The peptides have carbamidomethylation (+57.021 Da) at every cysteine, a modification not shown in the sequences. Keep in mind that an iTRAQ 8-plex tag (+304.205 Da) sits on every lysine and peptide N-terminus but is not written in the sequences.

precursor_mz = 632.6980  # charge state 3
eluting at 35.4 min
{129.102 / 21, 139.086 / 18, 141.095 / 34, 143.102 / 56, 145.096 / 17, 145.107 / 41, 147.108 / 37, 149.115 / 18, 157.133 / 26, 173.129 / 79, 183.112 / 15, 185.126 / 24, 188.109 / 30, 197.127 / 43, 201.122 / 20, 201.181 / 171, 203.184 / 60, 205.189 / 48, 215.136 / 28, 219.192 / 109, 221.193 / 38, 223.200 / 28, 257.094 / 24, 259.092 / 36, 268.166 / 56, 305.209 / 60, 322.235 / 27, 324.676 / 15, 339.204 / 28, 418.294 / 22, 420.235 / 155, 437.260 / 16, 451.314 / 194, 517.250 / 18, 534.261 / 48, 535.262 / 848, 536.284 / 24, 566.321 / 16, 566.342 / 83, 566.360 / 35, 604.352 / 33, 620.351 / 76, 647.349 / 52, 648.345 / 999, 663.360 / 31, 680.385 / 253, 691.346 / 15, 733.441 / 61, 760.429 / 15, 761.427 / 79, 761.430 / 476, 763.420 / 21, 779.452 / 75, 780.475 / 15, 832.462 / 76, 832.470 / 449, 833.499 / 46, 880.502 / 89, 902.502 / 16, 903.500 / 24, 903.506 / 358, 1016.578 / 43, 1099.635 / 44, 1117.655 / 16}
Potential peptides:
- DDLIAALTVNDK, 0.99
Modified residues: only the fixed ones
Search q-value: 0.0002
Measured neutral mass: 1895.072 Da
Residues the ladder does not order: none
Fragment ions:
- b3, 648.345
- b2, 535.262
- b4, 761.430
- b5, 832.470
- b6, 903.506
- y3, 680.385
- y1, 451.314
- b1, 420.235
- y5, 880.502
- y2, 566.342
- internal TV-CO, 173.129
- a3, 620.351
- y4, 779.452
- whole tag, 305.209
- b8-H2O, 1099.635
- b7, 1016.578
- internal LT-H2O, 197.127
- y3-NH3, 663.360
- internal LT, 215.136
- internal IA-CO, 157.133
- internal IA, 185.126
- internal TV, 201.122
- b2-H2O, 517.250
- internal TV-H2O, 183.112

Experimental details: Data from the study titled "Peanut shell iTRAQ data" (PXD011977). Sample organism: Arachis hypogaea. Experimental condition: run type: fraction series; material: shell; extract: high-pH reversed-phase peptide fraction; itraq channels: mixed treatment conditions. Digestion: trypsin. Instrument: TripleTOF 5600.